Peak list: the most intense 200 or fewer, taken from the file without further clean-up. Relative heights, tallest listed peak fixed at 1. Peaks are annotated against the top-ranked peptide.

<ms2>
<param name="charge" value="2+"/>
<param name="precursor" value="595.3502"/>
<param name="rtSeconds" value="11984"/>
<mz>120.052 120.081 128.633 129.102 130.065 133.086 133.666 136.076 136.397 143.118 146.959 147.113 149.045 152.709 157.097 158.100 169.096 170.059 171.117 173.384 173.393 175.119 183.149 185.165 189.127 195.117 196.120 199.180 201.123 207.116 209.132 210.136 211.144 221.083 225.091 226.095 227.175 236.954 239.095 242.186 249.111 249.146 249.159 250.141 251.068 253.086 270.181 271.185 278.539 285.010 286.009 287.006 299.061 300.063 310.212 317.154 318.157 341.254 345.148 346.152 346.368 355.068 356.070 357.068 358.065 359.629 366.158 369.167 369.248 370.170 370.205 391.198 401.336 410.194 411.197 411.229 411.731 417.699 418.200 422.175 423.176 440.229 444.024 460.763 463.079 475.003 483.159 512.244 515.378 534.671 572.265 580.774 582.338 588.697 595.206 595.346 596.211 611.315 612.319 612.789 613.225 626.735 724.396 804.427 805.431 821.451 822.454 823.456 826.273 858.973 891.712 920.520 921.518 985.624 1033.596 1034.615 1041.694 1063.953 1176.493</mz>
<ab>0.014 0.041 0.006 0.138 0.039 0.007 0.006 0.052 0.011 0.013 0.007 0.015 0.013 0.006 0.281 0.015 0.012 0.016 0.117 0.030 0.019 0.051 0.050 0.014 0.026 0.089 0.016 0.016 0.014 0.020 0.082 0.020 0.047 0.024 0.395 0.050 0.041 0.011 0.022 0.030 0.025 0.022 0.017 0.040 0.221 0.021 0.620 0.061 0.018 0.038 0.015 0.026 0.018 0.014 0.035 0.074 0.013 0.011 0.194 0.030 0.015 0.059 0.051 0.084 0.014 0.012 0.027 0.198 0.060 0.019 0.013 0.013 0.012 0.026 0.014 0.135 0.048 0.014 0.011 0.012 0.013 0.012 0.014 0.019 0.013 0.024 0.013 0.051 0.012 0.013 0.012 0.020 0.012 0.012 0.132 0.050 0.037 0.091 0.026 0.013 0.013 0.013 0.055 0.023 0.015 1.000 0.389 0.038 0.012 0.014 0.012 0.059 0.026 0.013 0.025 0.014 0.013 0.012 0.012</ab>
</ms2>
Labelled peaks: y1 +R = 175.119 | y4 +SSY = 512.244 | y5 +V = 611.315 | y6 +L = 724.396 | y7 +P = 821.451 | y7^2+ = 411.229 | y8 +V = 920.520 | y8^2+ = 460.763 | y9 +L = 1033.596 | b1 +[+43.0058]-L = 157.097 | b2 +L = 270.181 | b3 +V = 369.248 | y7-NH3 = 804.427 | a1 = 129.102 | a2 = 242.186 | a3 = 341.254 | precursor^2+ = 595.346 | PL-CO internal = 183.149 | PL internal = 211.144 | LVP internal = 310.212 | immonium Y = 136.076 | b1 M+1 = 158.100 | b2 M+1 = 271.185 | y7^2+ M+1 = 411.731 | y5 M+1 = 612.319 | y7-NH3 M+1 = 805.431 | y7 M+1 = 822.454 | y7 M+2 = 823.456 | y8 M+1 = 921.518
Proposed sequence: [+43.0058]-LLVPLVSSYR
Conf.: 85%
Modifications: carbamylation on the N-terminus
Formula: C55H92N14O15
Calculated mass: 1188.6867 Da
Error: -0.7 ppm
Share of listed intensity explained: 53%
Backbone bonds with an ion: 7 of 9
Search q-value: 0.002
Residues whose order the peaks leave open: S7-Y9

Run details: Conditions of this sample: organism: human gut microbiota; material: fecal microbes (stool). Proteins were cut into peptides with trypsin. Spectra were recorded on Orbitrap Fusion using HCD fragmentation.